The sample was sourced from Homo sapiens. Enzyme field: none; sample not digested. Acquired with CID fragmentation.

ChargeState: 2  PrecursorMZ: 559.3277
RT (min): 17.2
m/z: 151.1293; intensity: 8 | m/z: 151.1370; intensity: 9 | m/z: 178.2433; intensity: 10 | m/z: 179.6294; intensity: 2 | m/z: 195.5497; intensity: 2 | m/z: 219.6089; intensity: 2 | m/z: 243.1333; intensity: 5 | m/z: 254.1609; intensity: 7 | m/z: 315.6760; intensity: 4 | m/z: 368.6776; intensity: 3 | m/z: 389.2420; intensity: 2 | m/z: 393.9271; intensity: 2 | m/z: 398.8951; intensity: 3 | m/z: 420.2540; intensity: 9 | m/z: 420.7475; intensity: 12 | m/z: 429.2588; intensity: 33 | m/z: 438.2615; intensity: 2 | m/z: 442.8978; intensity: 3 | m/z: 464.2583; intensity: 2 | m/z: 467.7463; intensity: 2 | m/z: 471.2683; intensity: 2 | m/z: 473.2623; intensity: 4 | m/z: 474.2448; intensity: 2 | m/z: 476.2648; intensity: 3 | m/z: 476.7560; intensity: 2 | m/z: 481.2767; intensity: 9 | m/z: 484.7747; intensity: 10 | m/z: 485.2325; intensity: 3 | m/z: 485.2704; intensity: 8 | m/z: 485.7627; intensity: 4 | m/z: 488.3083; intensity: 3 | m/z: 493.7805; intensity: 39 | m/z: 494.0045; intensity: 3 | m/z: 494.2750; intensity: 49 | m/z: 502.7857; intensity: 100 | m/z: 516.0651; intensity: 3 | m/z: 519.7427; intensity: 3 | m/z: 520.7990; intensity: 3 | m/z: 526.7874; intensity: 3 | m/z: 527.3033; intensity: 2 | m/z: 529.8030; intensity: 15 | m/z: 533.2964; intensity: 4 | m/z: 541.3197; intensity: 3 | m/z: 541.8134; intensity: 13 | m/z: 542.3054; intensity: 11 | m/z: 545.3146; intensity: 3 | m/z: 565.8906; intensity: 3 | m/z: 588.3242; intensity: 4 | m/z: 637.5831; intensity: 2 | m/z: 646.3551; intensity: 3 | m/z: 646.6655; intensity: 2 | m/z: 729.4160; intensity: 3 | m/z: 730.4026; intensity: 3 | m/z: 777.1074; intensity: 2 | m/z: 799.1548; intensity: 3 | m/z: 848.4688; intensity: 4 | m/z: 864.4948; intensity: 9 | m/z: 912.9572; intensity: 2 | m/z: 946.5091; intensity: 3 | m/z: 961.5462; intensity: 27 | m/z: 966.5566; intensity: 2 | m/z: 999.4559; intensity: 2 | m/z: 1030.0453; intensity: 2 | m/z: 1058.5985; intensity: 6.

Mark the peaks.
389.2420 [y3]; 488.3083 [y4]; 864.4948 [y7]; 961.5462 [y8]; 481.2767 [y8++]; 254.1609 [b2]; 474.2448 [b4]; 315.6760 [b5++]; 729.4160 [b6]; 429.2588 [b7++]; 493.7805 [b8++]; 243.1333 [y2-H2O]; 420.2540 [b7-H2O++]; 420.7475 [b7-NH3++]; 484.7747 [b8-H2O++]; 485.2704 [b8-NH3++]; 476.2648 [GYRV internal]

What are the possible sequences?
1. RPGYRVKEI	0.99

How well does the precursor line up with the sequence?
m/z (calc) = 559.3275; error = +0.4 ppm.